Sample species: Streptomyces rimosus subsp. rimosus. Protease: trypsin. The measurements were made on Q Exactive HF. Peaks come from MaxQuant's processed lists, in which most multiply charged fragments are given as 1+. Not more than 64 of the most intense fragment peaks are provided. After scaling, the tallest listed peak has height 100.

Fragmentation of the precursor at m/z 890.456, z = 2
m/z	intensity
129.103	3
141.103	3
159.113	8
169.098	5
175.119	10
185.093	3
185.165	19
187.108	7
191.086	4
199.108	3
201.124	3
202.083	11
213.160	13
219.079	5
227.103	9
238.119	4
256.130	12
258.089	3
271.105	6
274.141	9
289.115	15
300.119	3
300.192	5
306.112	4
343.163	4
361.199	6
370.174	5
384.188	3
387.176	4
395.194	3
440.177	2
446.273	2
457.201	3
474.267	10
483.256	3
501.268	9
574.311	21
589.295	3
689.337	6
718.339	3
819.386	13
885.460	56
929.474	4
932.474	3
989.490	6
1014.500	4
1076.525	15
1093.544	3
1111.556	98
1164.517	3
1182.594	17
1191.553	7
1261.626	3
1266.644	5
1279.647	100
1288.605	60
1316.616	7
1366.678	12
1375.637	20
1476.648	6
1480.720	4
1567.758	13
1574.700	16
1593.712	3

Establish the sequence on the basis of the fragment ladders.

Precursor at m/z 890.456 and 2+, hence neutral mass 1778.897 Da.

Start at 19.018 (water plus a proton) and follow the y series from the C-terminus:
y1 175.119: +156.101 = R
y2 361.199: +186.080 = W
y4 574.311: +213.112 = a gap that fits G + R, or N + V (order open)
y5 689.337: +115.026 = D
y7 885.460: +196.123 = a gap that fits P + V (order open)
y8 1014.500: +129.040 = E
y9 1111.556: +97.056 = P
y10 1182.594: +71.038 = A
y11 1279.647: +97.053 = P
y12 1366.678: +87.031 = S
y13 1480.720: +114.042 = N
y14 1567.758: +87.038 = S
Last y ion to whole peptide (MH+): 212.15 = a gap that fits L/I + V (order open)

b ions in order from the N-terminus, measured from a proton (1.007):
b2 213.160: +212.153 = a gap that fits L/I + V (order open)
b3 300.192: +87.032 = S
b5 501.268: +201.076 = a gap that fits N + S (order open)

Together the steps give [gap 212.153]SNSPAPE[gap 196.123]D[gap 213.112]WR, with each open stretch written as its mass.

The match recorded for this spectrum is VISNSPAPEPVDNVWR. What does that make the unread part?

- VI: calculated 212.152, observed 212.153
- PV: calculated 196.121, observed 196.123
- NV: calculated 213.111, observed 213.112
Total: 1778.895 Da calculated, 1778.897 Da from the precursor.

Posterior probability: 0.99
Annotated peaks: [(141.103, "PA-28 internal"), (169.098, "PA internal"), (175.119, "y1"), (185.093, "SP internal"), (185.165, "a2"), (199.108, "PE-28 internal"), (201.124, "IS internal"), (202.083, "SN internal"), (213.160, "b2"), (227.103, "PE internal"), (238.119, "SPA-18 internal"), (256.130, "SPA internal"), (271.105, "SNS-18 internal"), (289.115, "SNS internal"), (300.192, "b3"), (361.199, "y2"), (370.174, "NSPA internal"), (395.194, "PAPE internal"), (483.256, "b5-18"), (501.268, "b5"), (574.311, "y4"), (689.337, "y5"), (885.460, "y7"), (1014.500, "y8"), (1093.544, "y9-18"), (1111.556, "y9"), (1182.594, "y10"), (1261.626, "y11-18"), (1279.647, "y11"), (1366.678, "y12"), (1480.720, "y13"), (1567.758, "y14")]